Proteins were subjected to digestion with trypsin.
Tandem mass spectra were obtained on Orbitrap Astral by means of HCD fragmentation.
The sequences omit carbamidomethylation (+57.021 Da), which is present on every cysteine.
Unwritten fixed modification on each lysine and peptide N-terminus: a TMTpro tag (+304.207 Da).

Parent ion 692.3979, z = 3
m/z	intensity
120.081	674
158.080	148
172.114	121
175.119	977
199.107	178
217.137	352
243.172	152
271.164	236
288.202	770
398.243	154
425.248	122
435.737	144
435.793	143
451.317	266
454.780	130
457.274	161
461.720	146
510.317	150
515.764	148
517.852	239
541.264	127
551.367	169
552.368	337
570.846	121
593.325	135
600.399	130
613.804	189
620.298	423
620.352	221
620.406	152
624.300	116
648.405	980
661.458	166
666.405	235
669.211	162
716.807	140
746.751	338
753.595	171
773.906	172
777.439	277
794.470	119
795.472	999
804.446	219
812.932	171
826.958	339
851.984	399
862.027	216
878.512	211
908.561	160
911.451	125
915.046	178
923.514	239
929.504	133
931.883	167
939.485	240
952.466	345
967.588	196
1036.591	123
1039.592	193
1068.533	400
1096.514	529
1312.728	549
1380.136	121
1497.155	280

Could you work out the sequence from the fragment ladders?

The neutral mass is 2074.172 Da for the 3+ precursor at m/z 692.3979.

From a start of water plus a proton (19.018), the y ions read from the C-terminal end:
y1 451.317: +432.299 = K(+304.21)
y2 552.368: +101.051 = T
y3 666.405: +114.037 = N
y4 794.470: +128.065 = Q
y5 923.514: +129.044 = E
y6 1036.591: +113.077 = L/I
Final y -> MH+: 1038.59 = residues not identified by this step

b series | from N-terminus | start H+ (1.007):
b 648.405: +647.398 = residues not identified by this step
b 795.472: +147.067 = F
b 908.561: +113.089 = L/I
b 1039.592: +131.031 = M

These steps get as far as (647.398 Da)FLMLEQNTK, leaving the gaps open. Leu and Ile weigh the same, so both are written L.

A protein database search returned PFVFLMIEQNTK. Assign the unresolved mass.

The gap of 647.398 is [TMTpro]-PFV, calculated 647.397.
Calculated mass 2074.178 Da; observed 2074.172 Da.

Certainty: very strong
Identified fragments: 120.081 F immonium; 451.317 y1; 552.368 y2; 620.406 a3; 648.405 b3; 666.405 y3; 777.439 y4-NH3; 794.470 y4; 795.472 b4; 908.561 b5; 923.514 y5; 1036.591 y6; 1039.592 b6